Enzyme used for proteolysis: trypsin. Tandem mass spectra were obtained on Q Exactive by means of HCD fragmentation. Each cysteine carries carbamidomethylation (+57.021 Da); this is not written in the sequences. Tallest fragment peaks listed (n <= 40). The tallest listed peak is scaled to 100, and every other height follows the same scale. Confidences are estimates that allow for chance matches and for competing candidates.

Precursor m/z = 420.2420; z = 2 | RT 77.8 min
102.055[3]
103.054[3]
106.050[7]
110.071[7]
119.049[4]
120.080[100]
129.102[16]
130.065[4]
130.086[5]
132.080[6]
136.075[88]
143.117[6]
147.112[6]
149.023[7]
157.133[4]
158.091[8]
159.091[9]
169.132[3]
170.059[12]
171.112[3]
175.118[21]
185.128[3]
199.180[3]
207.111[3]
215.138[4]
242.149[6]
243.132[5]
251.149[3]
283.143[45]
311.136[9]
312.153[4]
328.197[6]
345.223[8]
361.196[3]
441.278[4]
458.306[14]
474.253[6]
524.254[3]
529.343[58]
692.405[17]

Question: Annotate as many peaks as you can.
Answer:
  175.118 y1
  345.223 y3
  458.306 y4
  529.343 y5
  692.405 y6
  311.136 b2
  158.091 y1-17
  328.197 y3-17
  441.278 y4-17
  283.143 a2
  143.117 internal LG-28
  157.133 internal AL-28
  171.112 internal LG
  185.128 internal AL
  242.149 internal ALG
  120.080 imm F
  136.075 imm Y

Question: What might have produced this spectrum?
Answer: FYALGLR
How sure: firm

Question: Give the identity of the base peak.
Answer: The peak at m/z 120.080 is imm F: the immonium ion of phenylalanine.